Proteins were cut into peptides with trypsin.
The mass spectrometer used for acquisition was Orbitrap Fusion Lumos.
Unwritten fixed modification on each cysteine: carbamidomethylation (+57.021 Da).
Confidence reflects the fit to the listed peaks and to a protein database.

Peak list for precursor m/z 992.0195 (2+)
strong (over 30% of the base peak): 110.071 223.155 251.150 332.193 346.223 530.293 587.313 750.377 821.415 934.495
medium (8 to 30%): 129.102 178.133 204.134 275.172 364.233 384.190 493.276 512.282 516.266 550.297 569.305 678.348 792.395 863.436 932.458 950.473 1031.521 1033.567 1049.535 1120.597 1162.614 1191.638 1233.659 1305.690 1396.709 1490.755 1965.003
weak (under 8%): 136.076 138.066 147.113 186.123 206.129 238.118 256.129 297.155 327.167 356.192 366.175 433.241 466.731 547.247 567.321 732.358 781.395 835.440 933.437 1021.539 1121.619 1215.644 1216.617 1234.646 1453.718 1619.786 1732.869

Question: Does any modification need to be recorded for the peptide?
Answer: Negative.

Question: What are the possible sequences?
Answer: HLLEGQNASVLAYGPTGAGK [99%]

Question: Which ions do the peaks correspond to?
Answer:
251.150,b2
587.313,y7
223.155,a2
750.377,y8
110.071,Imm-H
346.223,b3-H2O
530.293,y6
821.415,y9
934.495,y10
332.193,y4
1049.535,b10
493.276,b4
1162.614,b11
204.134,y2
364.233,b3
1031.521,b10-H2O
1233.659,b12
950.473,b9
1396.709,b13
275.172,y3
863.436,b8
932.458,b9-H2O
1033.567,y11
678.348,b6
1490.755,y16
1120.597,y12
569.305,y7-H2O
384.190,internal PTGAG
129.102,y1-H2O
1191.638,y13
1305.690,y14
512.282,y6-H2O
792.395,b7
516.266,b10-H2O 2+
550.297,b5
1732.869,y18
147.113,y1
433.241,y5
327.167,internal PTGA
238.118,internal GPT-H2O
256.129,internal GPT
835.440,a8
186.123,y2-H2O
933.437,b9-NH3
732.358,y8-H2O
1619.786,y17
1215.644,b12-H2O
1021.539,a10
136.076,Imm-Y